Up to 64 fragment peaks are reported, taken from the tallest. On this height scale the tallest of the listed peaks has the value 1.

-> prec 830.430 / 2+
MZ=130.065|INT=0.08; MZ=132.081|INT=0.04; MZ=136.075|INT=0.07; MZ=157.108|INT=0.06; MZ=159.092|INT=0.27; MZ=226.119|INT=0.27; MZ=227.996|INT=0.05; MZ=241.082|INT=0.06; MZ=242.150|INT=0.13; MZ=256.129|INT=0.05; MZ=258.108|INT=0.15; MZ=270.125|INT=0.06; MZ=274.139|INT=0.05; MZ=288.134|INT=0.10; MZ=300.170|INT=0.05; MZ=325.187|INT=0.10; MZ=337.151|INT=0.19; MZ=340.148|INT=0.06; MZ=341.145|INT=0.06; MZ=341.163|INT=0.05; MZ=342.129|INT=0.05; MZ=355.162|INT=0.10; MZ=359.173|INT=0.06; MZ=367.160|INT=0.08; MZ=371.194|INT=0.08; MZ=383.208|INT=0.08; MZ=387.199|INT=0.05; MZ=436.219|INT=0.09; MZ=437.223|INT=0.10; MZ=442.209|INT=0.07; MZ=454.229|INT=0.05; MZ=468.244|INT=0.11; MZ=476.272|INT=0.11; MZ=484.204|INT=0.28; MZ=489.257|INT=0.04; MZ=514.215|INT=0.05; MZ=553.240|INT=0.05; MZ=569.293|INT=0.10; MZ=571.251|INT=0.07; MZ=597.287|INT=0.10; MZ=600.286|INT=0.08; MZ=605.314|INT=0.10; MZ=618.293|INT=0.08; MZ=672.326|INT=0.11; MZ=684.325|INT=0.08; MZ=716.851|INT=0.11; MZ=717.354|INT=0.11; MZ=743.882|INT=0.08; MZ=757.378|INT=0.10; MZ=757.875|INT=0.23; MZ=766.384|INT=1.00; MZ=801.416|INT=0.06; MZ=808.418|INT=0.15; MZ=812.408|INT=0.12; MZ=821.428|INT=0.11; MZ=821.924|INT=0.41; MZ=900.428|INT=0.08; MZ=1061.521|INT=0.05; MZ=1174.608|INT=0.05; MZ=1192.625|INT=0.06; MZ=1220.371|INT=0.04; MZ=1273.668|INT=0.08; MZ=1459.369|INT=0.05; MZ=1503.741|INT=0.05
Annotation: 468.244 y4 | 597.287 y5 | 437.223 y7^2+ | 1061.521 y9 | 1174.608 y10 | 1273.668 y11 | 1503.741 y13 | 387.199 b3 | 1192.625 b10 | 672.326 b11^2+ | 757.378 b13^2+ | 821.428 precursor-H2O^2+ | 821.924 precursor-NH3^2+ | 136.075 immonium Y
Putative peptide: RTEVLTSLYEEAVK, carrying a sodium ion in place of a proton (+21.982 Da) at an undetermined site (confidence 0.90)
Protein: Alpha-2-macroglobulin (A2M, Q7SIH1)
Protein's organism: Bos taurus
Measured neutral mass: 1658.845 Da

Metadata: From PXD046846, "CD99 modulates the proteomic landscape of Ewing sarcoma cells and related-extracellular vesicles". The biological source of the sample is Homo sapiens. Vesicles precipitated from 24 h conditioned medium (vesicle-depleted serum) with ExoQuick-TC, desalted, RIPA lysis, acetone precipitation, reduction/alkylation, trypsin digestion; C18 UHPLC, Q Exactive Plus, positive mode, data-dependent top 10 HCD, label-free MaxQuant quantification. The sample: strain: TC-71; material: extracellular vesicles from cell culture medium; health: Ewing sarcoma; medium: IMDM with 10% vesicle-depleted fetal bovine serum; time: 24 h conditioning; extract: RIPA lysate, tryptic digest. Digestion protease: trypsin.